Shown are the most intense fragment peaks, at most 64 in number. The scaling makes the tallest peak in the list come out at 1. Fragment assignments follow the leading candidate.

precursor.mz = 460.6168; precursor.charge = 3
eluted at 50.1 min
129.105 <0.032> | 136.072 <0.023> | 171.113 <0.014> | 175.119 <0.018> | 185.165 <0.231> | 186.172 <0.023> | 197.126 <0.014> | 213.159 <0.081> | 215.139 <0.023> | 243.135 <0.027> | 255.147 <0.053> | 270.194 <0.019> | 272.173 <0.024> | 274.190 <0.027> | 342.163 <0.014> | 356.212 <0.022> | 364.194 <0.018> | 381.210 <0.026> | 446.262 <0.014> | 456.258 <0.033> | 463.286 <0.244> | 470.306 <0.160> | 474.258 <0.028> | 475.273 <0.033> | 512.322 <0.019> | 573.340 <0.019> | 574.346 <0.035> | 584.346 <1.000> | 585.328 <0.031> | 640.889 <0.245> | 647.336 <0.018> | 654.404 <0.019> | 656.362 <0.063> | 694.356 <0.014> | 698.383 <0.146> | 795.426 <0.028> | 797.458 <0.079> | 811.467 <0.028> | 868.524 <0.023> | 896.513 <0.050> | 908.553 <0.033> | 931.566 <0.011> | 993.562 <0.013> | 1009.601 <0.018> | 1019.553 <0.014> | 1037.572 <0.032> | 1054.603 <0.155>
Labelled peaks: y1 175.119, y2 272.173, y4 470.306, y5 585.328, y6 656.362, y8^2+ 463.286, y9 1054.603, y10^2+ 584.346, y11^2+ 640.889, b2 213.159, b9 1009.601, y2-17 255.147, y9-17 1037.572, a2 185.165, int. VP 197.126, int. IE-28 215.139, int. IE 243.135, int. LR 270.194, int. LRAD 456.258, int. IELR 512.322
Sequence: VIIELRADVVPR - 0.99
Modifications: none
Theoretical neutral mass: 1378.8296 Da
Cleavages seen: 10 of 11
Organism: Cyprinus carpio
Precursor neutral mass: 1378.829 Da
Order taken from the database: L5-R6

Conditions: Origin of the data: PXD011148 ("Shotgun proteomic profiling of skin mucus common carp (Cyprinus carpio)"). The sample originates from Cyprinus carpio. Cleavage enzyme: trypsin. The measurements were made on TripleTOF 5600.